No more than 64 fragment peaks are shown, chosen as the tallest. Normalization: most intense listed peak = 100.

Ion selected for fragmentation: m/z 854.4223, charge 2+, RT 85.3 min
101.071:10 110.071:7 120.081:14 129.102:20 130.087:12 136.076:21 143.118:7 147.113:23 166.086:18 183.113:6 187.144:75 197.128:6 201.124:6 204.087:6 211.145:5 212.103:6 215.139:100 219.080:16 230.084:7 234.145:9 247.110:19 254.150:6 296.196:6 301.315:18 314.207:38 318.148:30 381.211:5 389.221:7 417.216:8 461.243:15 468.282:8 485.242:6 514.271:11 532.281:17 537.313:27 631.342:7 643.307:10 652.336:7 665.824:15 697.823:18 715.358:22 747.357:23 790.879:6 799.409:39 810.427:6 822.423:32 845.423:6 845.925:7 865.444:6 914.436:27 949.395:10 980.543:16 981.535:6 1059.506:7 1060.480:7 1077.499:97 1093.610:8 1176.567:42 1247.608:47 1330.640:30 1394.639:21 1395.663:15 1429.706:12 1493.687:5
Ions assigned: 120.081 (immonium F) | 129.102 (y1-H2O) | 130.087 (y1-NH3) | 136.076 (immonium Y) | 147.113 (y1) | 187.144 (a2) | 197.128 (b2-H2O) | 215.139 (b2) | 219.080 (internal M[Oxidation]A) | 234.145 (y2) | 247.110 (internal VM[Oxidation]) | 296.196 (b3-H2O) | 314.207 (b3) | 318.148 (internal VM[Oxidation]A) | 381.211 (y3) | 417.216 (internal VM[Oxidation]AV) | 461.243 (b4) | 468.282 (b5-CH4SO) | 514.271 (b5-H2O) | 532.281 (b5) | 537.313 (y4) | 631.342 (b6) | 652.336 (y5) | 665.824 (y11-CH4SO^2+) | 697.823 (y11^2+) | 715.358 (y12-CH4SO^2+) | 747.357 (y12^2+) | 799.409 (y6) | 822.423 (prec-CH4SO^2+) | 845.423 (prec-H2O^2+) | 845.925 (prec-H2O^2+ M+1) | 914.436 (y7) | 1060.480 (y8-NH3) | 1077.499 (y8) | 1176.567 (y9) | 1247.608 (y10) | 1330.640 (y11-CH4SO) | 1394.639 (y11) | 1429.706 (y12-CH4SO)
Candidate: TLVM[Oxidation]AVYDFDRFSK
ID confidence: high, 99%
Other contenders: none close
PTMs: oxidation on M4; Formula: C78H118N18O23S; Precursor mass error: -2.2 ppm; Explained intensity: 82%; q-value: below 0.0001; Species: Mus musculus; Precursor neutral mass: 1706.830 Da

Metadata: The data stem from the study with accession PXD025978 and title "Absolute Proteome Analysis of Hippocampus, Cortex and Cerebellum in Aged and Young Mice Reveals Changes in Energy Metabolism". The sample was sourced from Mus musculus. The digest was prepared with trypsin. MS/MS on Q Exactive HF, fragmentation by HCD.